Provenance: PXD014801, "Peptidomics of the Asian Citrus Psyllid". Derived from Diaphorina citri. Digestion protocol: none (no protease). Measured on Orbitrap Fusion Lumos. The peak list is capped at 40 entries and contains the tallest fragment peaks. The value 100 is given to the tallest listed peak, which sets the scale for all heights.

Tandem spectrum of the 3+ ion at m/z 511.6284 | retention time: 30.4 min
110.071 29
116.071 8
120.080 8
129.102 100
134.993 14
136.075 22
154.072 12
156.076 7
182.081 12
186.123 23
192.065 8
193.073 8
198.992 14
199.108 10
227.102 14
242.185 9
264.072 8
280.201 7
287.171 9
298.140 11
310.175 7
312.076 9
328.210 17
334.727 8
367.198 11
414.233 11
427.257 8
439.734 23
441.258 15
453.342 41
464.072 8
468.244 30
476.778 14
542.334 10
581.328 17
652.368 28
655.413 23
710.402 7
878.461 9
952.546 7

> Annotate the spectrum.
y1 +Y (182.081), y2 +K (310.175), y3 +G (367.198), y4 +T (468.244), y5 +L (581.328), y6 +A (652.368), y8 +PE (878.461), y8(2+) (439.734), b2 +LK (242.185), b6 (655.413), b6(2+) (328.210), b8(2+) +PE (441.258), b9 +A (952.546), b9(2+) (476.778), int(TGK) (287.171), int(PEA) (298.140), int(KGLD) (414.233), imm. Y (136.075)

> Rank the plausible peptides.
LKKGLDPEALTGKY (near certain, 99%)